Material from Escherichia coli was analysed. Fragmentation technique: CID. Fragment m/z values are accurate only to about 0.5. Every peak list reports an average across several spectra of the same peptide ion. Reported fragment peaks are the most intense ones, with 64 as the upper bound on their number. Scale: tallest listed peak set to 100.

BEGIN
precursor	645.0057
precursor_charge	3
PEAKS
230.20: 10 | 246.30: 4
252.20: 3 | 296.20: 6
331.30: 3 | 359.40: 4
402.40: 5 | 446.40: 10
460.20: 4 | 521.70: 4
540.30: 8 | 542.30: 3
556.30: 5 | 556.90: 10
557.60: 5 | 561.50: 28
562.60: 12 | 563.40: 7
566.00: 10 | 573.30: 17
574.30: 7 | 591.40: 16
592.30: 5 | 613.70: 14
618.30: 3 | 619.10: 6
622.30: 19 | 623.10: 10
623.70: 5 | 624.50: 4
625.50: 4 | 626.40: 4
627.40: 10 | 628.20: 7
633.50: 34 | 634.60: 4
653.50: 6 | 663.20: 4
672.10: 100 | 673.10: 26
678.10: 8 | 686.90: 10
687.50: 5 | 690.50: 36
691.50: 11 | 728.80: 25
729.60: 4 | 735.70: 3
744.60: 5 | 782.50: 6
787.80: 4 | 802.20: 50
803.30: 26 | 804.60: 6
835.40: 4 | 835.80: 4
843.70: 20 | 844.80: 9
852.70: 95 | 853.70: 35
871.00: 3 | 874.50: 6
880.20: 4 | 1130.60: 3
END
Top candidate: TQTFIPGKDAALEDSIAR (0.99)
Modified residues: none | Protein: Ribosomal protein S12 methylthiotransferase accessory factor YcaO (ycaO, P75838) | Position in protein: 2-19 | Order not shown by the fragments: T1-Q2, G7-A10
Fragment matches: {"y13 2+": 672.10, "y16 2+": 852.70, "y15 2+": 802.20, "y6": 690.50, "y5": 561.50, "y14 2+": 728.80, "y16-H2O 2+": 843.70, "b12 2+": 622.30, "b5-H2O": 573.30, "b5": 591.40, "b12-H2O 2+": 613.70, "y5 isotope": 562.60, "y6 isotope": 691.50, "y4": 446.40, "b13 2+": 686.90, "b11-H2O 2+": 556.90, "b2": 230.20, "b11 2+": 566.00, "y8": 874.50, "b5 isotope": 592.30, "b14 2+": 744.60, "y7 2+": 402.40, "y12 2+": 623.70, "y3": 359.40, "b17 2+": 880.20, "y2": 246.30, "b11": 1130.60, "b3": 331.30}